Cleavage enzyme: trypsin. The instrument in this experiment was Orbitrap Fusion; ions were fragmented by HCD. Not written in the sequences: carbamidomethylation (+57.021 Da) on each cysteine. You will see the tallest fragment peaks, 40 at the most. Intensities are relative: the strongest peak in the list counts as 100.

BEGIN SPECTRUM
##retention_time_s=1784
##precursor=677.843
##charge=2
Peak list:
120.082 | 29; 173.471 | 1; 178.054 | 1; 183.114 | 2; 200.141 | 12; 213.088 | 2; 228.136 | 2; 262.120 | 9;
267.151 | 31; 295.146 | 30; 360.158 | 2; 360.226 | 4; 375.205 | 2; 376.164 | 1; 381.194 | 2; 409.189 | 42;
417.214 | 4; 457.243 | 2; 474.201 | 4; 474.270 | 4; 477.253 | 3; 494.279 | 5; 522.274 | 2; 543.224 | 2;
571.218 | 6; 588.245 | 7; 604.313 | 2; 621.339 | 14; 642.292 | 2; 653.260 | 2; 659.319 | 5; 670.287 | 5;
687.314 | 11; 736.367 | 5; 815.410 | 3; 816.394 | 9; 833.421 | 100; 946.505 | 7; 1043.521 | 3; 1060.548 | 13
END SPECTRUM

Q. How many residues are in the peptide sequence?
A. 11 residues.

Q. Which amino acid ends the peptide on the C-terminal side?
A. K, that is, lysine.

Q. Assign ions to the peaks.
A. 833.421 -> y7 | 409.189 -> b3 | 267.151 -> a2 | 295.146 -> b2 | 120.082 -> imm F | 621.339 -> y5 | 1060.548 -> y9 | 200.141 -> int NI-CO | 687.314 -> int PDFNNV | 262.120 -> int FN | 816.394 -> y7-NH3 | 588.245 -> int PDFNN | 946.505 -> y8 | 494.279 -> a4 | 736.367 -> y6 | 474.270 -> y4 | 474.201 -> int PDFN | 417.214 -> y7²⁺ | 360.226 -> y3 | 1043.521 -> y9-NH3 | 815.410 -> y7-H2O | 522.274 -> b4 | 381.194 -> a3 | 228.136 -> int NI | 375.205 -> int FNI | 360.158 -> int PDF | 213.088 -> int PD | 604.313 -> y10²⁺ | 457.243 -> y4-NH3 | 376.164 -> int FNN

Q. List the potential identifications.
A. FFNIPDFNNVK (99%)